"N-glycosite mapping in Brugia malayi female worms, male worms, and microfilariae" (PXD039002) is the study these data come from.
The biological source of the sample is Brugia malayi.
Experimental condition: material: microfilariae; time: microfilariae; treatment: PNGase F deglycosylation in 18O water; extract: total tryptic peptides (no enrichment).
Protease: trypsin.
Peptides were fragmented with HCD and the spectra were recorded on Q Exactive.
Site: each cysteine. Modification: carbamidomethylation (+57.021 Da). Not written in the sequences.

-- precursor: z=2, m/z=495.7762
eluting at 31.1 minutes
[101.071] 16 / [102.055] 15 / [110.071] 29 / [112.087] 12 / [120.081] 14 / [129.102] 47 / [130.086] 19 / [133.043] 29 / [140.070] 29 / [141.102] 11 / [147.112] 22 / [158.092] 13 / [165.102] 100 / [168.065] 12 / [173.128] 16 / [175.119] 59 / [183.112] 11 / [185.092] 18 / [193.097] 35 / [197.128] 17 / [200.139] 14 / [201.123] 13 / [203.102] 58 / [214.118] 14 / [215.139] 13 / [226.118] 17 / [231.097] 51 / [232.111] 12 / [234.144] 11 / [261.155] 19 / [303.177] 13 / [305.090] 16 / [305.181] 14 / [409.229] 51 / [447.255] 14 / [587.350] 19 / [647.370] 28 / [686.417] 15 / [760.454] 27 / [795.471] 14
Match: TEITVAAASK
Confidence in the match: very strong
Modifications: none; Theoretical neutral mass: 989.5393 Da; Bonds covered: 6 of 9; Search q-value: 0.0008; Taxon: Brugia malayi; Precursor neutral mass: 989.538 Da; Order not fixed by the main ion series: T1-E2, T4-V5
Peak assignments: 102.055 (immonium E), 129.102 (y1-H2O), 130.086 (y1-NH3), 147.112 (y1), 203.102 (a2), 214.118 (internal AAA), 231.097 (b2), 234.144 (y2), 305.181 (y3), 447.255 (y5), 647.370 (y7), 760.454 (y8)